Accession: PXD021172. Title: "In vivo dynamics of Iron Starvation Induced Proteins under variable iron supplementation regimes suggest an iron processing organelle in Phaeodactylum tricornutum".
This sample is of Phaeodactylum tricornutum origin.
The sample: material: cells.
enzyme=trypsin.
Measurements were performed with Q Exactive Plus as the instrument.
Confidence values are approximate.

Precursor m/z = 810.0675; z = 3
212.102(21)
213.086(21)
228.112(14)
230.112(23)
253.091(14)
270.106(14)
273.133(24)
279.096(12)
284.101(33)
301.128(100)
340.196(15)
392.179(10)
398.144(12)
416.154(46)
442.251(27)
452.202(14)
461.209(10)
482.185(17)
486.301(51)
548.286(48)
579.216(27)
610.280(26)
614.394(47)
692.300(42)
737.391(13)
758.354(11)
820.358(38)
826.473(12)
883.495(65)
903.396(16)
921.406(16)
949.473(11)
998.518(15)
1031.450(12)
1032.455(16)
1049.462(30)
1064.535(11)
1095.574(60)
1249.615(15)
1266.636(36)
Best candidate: YHDYLQTQIGNPDGPDKPNKK (99%)
Monoisotopic mass: 2427.1819 Da; Error: -0.5 ppm; Intensity explained: 91%; Backbone bonds with an ion: 14 of 20; From protein: fructose-bisphosphate aldolase (FbaC2, Q84X64); Position in protein: 366-386; Species: Phaeodactylum tricornutum; Observed mass: 2427.181 Da
Assignments: 212.102 internal-NP, 213.086 internal-PD, 230.112 internal-QT, 253.091 internal-HD, 270.106 internal-PDG, 273.133 a2, 279.096 internal-DY, 301.128 b2, 340.196 internal-KPN, 392.179 internal-DYL, 398.144 b3-H2O, 416.154 b3, 442.251 y8^2, 452.202 b7-H2O^2, 461.209 b7^2, 482.185 internal-PDGPD, 486.301 y4, 548.286 y10^2, 579.216 b4, 610.280 internal-PDGPDK, 614.394 y5, 692.300 b5, 820.358 b6, 826.473 y7, 883.495 y8, 903.396 b7-H2O, 921.406 b7, 998.518 y9, 1031.450 b8-H2O, 1049.462 b8, 1064.535 y19^2, 1095.574 y10, 1249.615 y12-NH3, 1266.636 y12